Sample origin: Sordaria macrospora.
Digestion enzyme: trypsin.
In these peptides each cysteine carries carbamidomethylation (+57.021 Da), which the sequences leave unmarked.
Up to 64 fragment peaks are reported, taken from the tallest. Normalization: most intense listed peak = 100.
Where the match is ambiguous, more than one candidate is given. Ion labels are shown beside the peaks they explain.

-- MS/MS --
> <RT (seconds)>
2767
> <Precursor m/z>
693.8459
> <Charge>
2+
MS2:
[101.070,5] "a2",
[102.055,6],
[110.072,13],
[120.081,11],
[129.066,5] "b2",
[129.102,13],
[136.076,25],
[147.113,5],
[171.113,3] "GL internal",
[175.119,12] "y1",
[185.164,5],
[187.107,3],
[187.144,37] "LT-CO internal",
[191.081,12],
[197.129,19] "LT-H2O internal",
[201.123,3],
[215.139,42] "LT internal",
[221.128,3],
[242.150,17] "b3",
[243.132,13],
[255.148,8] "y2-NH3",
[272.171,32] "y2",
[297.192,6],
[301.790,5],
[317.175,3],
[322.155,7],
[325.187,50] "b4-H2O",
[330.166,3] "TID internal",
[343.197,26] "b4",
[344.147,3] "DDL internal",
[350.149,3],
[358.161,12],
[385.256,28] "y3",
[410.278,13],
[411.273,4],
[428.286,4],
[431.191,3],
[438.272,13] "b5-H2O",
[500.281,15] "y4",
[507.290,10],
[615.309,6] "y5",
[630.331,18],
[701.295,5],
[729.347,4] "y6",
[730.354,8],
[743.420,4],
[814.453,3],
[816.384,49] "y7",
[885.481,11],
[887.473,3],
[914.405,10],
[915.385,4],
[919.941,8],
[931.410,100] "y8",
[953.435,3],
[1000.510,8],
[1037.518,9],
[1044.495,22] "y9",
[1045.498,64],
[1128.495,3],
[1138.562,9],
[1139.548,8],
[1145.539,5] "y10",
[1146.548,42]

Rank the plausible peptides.
#1 AGLTIDSNDDLPR, probability 0.99
Probable second peptide in the scan: IEDVIDQEHDAALGNGGLGR/3 at m/z 693.67, with b2 243.132, b3 358.161, y7 630.331, y9 814.453, y11 1000.510